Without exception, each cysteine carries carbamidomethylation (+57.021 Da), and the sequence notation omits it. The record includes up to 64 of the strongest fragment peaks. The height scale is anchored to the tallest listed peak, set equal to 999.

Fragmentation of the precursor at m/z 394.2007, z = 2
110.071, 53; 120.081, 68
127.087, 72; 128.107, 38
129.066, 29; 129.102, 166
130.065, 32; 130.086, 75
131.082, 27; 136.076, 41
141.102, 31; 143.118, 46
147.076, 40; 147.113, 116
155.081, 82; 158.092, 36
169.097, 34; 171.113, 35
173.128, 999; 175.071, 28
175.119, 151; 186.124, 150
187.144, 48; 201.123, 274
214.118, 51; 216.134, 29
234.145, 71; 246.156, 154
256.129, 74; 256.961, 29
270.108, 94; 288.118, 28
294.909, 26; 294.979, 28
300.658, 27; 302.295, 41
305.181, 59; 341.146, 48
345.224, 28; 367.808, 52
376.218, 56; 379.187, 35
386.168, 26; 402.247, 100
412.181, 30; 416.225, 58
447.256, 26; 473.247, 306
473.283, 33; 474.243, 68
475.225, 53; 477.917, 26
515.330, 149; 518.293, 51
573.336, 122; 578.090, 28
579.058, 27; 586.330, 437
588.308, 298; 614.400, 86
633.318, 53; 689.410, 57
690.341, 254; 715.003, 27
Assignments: 127.087 [a2] | 129.102 [y1-H2O] | 130.086 [y1-NH3] | 147.113 [y1] | 155.081 [b2] | 216.134 [y2-H2O] | 234.145 [y2] | 270.108 [b3] | 305.181 [y3] | 341.146 [b4] | 376.218 [y4] | 412.181 [b5] | 447.256 [y5] | 518.293 [y6] | 633.318 [y7] | 690.341 [y8]
Candidates:
1. PGDAAAASK | 0.99
Mods: none
Theoretical neutral mass: 786.3872 Da
Error: -0.4 ppm
Matched intensity: 22%
Cleavages seen: 8 of 8
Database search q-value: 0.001
Protein: Elongation factor 1 beta delta chain (A0A0F7SY57)
Protein positions: 65-73
Organism: Phaffia rhodozyma
Neutral mass: 786.387 Da
Peptide ends: one end was not made by the enzyme
Order not shown by the fragments: none

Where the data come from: Species of origin: Phaffia rhodozyma. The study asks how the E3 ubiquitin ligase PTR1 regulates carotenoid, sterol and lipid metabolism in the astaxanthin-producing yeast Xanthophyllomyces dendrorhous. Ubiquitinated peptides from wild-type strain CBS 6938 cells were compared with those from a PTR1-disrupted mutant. Sample details: strain: CBS 6938; material: cells; time: 12 h culture; extract: K-ε-GG ubiquitin remnant peptide enrichment. Proteolysis was carried out with trypsin. Acquired on Q Exactive HF-X with HCD.